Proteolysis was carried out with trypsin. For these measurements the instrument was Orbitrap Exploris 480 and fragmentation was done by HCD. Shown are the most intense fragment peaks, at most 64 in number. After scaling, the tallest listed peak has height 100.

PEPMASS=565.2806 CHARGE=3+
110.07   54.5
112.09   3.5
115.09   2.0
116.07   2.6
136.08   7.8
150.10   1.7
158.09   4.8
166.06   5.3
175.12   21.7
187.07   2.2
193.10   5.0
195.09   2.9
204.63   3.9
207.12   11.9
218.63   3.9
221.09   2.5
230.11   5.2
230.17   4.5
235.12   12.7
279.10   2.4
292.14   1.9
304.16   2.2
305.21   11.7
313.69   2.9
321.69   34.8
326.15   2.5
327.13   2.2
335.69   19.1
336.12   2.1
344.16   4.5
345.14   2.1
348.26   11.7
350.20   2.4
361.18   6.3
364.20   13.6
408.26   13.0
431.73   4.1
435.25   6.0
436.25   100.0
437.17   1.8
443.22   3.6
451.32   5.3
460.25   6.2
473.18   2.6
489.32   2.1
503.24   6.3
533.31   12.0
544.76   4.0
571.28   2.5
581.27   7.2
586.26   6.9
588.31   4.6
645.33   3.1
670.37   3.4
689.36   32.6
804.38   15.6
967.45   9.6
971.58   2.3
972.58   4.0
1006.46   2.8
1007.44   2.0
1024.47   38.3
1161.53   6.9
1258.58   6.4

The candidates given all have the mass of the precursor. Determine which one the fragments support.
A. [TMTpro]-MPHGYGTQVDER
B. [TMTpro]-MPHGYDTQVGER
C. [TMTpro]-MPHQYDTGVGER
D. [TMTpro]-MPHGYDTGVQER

B

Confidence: near certain
Interpreted peaks: 110.07 (immonium H); 112.09 (immonium R-17); 136.08 (immonium Y); 158.09 (y1-17); 175.12 (y1); 187.07 (int. GE); 193.10 (int. GY-28); 195.09 (int. HG); 207.12 (int. PH-28); 221.09 (int. GY); 230.11 (int. TQ); 235.12 (int. PH); 279.10 (int. YD); 292.14 (int. PHG); 304.16 (y2); 305.21 (whole tag); 327.13 (int. DTQ-18); 335.69 (b3^2+); 336.12 (int. GYD); 344.16 (y3-17); 345.14 (int. DTQ); 361.18 (y3); 364.20 (b4^2+); 408.26 (a1); 436.25 (b1); 437.17 (int. GYDT); 443.22 (y4-17); 460.25 (y4); 473.18 (int. HGYD); 503.24 (b6^2+); 533.31 (b2); 544.76 (b7-18^2+); 571.28 (y5-17); 581.27 (y10^2+); 588.31 (y5); 670.37 (b3); 689.36 (y6); 804.38 (y7); 967.45 (y8); 1006.46 (y9-18); 1007.44 (y9-17); 1024.47 (y9); 1161.53 (y10); 1258.58 (y11)